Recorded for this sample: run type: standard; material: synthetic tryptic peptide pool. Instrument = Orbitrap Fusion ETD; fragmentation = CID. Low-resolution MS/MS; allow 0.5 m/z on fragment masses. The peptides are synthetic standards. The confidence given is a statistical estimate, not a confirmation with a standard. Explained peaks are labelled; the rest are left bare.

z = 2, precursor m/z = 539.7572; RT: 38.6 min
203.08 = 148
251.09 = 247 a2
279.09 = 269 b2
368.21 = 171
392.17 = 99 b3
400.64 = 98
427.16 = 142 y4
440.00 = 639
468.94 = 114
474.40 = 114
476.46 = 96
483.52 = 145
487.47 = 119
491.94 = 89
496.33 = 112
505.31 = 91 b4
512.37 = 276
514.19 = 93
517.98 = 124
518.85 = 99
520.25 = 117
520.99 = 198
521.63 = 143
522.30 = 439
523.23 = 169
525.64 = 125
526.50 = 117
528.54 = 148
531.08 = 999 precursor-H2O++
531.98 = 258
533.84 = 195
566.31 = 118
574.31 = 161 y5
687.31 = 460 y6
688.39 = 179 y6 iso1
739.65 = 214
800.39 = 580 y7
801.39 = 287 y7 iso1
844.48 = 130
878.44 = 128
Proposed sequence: FMILM(ox)DGVH
Probability: 99%
Molecular formula: C48H75N11O13S2 | Theoretical neutral mass: 1077.4987 Da | Share of listed intensity explained: 42% | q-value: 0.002 | Observed mass: 1077.500 Da | Cleavage: one end was not made by the enzyme | Order not shown by the fragments: F1-M2, D6-H9